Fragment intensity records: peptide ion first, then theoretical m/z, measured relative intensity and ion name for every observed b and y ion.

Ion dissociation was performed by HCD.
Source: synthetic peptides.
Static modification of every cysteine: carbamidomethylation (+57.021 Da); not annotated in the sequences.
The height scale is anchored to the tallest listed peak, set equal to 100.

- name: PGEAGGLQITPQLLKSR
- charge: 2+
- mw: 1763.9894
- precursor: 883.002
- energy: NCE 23
#Ion m/z	rel_int	Annotation
155.08	4	b(2)
175.12	9	y(1)
262.15	20	y(2)
284.12	23	b(3)
355.16	27	b(4)
390.25	19	y(3)
412.18	7	b(5)
469.20	10	b(6)
503.33	13	y(4)
582.29	39	b(7)
616.41	6	y(5)
677.41	8	y(12)++
705.92	18	y(13)++
710.35	50	b(8)
741.44	48	y(14)++
805.96	19	y(15)++
823.43	59	b(9)
834.48	21	y(16)++
841.53	100	y(7)
924.48	47	b(10)
942.57	93	y(8)
1055.66	62	y(9)
1183.72	68	y(10)
1262.67	8	b(13)
1296.80	19	y(11)
1353.82	19	y(12)
1375.76	10	b(14)
1410.84	26	y(13)
1481.88	9	y(14)
1503.85	11	b(15)
1667.94	3	y(16)
//

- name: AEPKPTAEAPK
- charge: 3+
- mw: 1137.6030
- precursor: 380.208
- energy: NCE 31
#Ion m/z	rel_int	Annotation
147.11	4	y(1)
201.09	29	b(2)
244.17	18	y(2)
315.20	9	y(3)
357.20	13	y(7)++
421.24	9	y(8)++
426.23	3	b(4)
444.25	4	y(4)
469.77	13	y(9)++
515.28	3	y(5)
616.33	4	y(6)
695.37	6	b(7)
713.38	100	y(7)
841.48	4	y(8)
//

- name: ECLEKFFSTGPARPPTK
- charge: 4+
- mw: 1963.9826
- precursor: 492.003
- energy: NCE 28
#Ion m/z	rel_int	Annotation
147.11	10	y(1)
256.16	2	y(7)+++
275.16	1	y(8)+++
290.08	9	b(2)
308.85	3	y(9)+++
335.21	1	y(6)++
337.86	2	y(10)+++
383.73	31	y(7)++
386.88	4	y(11)+++
403.16	3	b(3)
412.24	53	y(8)++
435.90	2	y(12)+++
442.27	9	y(4)
462.77	45	y(9)++
478.60	21	y(13)+++
506.28	100	y(10)++
521.62	20	y(14)+++
532.21	1	b(4)
559.31	64	y(15)+++
579.82	34	y(11)++
598.37	2	y(5)
612.65	8	y(16)+++
653.35	20	y(12)++
669.40	4	y(6)
717.40	9	y(13)++
766.46	8	y(7)
781.92	3	y(14)++
807.37	1	b(6)
823.48	9	y(8)
924.53	2	y(9)
1011.56	1	y(10)
//

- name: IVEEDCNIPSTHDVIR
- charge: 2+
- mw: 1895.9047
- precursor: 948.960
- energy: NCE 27
#Ion m/z	rel_int	Annotation
175.12	5	y(1)
213.16	8	b(2)
288.20	4	y(2)
342.20	3	b(3)
387.27	5	y(3)
502.30	3	y(4)
639.36	3	y(5)
656.33	5	y(11)++
713.84	3	y(12)++
740.40	2	y(6)
778.36	2	y(13)++
827.44	3	y(7)
842.88	8	y(14)++
860.35	9	b(7)
924.49	100	y(8)
973.43	9	b(8)
1037.57	9	y(9)
1151.62	4	y(10)
1311.65	6	y(11)
1426.67	7	y(12)
1555.72	5	y(13)
1684.76	5	y(14)
//

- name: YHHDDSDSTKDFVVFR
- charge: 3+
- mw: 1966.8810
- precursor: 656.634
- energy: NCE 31
#Ion m/z	rel_int	Annotation
175.12	9	y(1)
301.13	80	b(2)
322.19	5	y(2)
421.26	11	y(3)
435.65	3	b(7)++
438.19	7	b(3)
455.76	8	y(7)++
479.17	2	b(8)++
506.28	3	y(8)++
520.32	11	y(4)
549.80	13	y(9)++
553.22	2	b(4)
607.31	2	y(10)++
650.83	7	y(11)++
667.39	27	y(5)
668.24	4	b(5)
708.34	6	y(12)++
724.79	2	b(12)++
765.86	21	y(13)++
774.32	2	b(13)++
782.42	44	y(6)
834.39	100	y(14)++
870.30	7	b(7)
902.92	1	y(15)++
910.51	8	y(7)
957.33	3	b(8)
1011.56	4	y(8)
1058.38	3	b(9)
1098.59	4	y(9)
1213.62	1	y(10)
1300.65	3	y(11)
1415.68	3	y(12)
1530.71	2	y(13)
//

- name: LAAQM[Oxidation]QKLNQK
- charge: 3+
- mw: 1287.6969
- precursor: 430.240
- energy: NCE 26
#Ion m/z	rel_int	Annotation
185.13	15	b(2)
256.17	1	b(3)
275.17	1	y(2)
389.21	3	y(3)
453.25	4	y(7)++
502.30	3	y(4)
517.28	7	y(8)++
552.80	100	y(9)++
571.80	1	b(10)++
588.31	99	y(10)++
630.39	2	y(5)
758.45	2	y(6)
787.41	1	b(7)
905.49	3	y(7)
//

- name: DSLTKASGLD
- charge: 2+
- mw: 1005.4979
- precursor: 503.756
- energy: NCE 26
#Ion m/z	rel_int	Annotation
134.04	53	y(1)
203.07	31	b(2)
247.13	12	y(2)
304.15	3	y(3)
316.15	7	b(3)
380.70	2	b(8)++
391.18	3	y(4)
402.73	17	y(8)++
417.20	11	b(4)
437.24	7	b(9)++
446.24	2	y(9)++
462.22	5	y(5)
545.29	1	b(5)
590.31	28	y(6)
616.33	4	b(6)
691.36	100	y(7)
703.36	7	b(7)
760.38	44	b(8)
804.45	43	y(8)
873.47	19	b(9)
891.48	1	y(9)
//

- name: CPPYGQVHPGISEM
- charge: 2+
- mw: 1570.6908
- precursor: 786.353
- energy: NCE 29
#Ion m/z	rel_int	Annotation
150.06	2	y(1)
258.09	19	b(2)
355.14	19	b(3)
366.13	5	y(3)
470.21	1	b(8)++
518.21	7	b(4)
547.25	5	b(10)++
603.79	7	b(11)++
633.29	75	y(6)
657.81	32	y(12)++
706.34	67	y(13)++
711.83	5	b(13)++
770.35	17	y(7)
802.36	2	b(7)
869.42	8	y(8)
939.41	19	b(8)
997.48	2	y(9)
1054.50	37	y(10)
1206.57	2	b(11)
1217.56	22	y(11)
1314.61	100	y(12)
//

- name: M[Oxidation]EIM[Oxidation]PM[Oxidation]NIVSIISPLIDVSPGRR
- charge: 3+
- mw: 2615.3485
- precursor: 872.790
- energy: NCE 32
#Ion m/z	rel_int	Annotation
175.12	20	y(1)
277.09	59	b(2)
336.20	31	y(6)++
390.17	100	b(3)
393.71	9	y(7)++
537.20	39	b(4)
598.84	17	y(11)++
655.38	10	y(12)++
671.39	32	y(6)
755.44	23	y(14)++
804.98	36	y(15)++
861.52	19	y(16)++
918.54	24	y(17)++
1040.58	81	y(19)++
//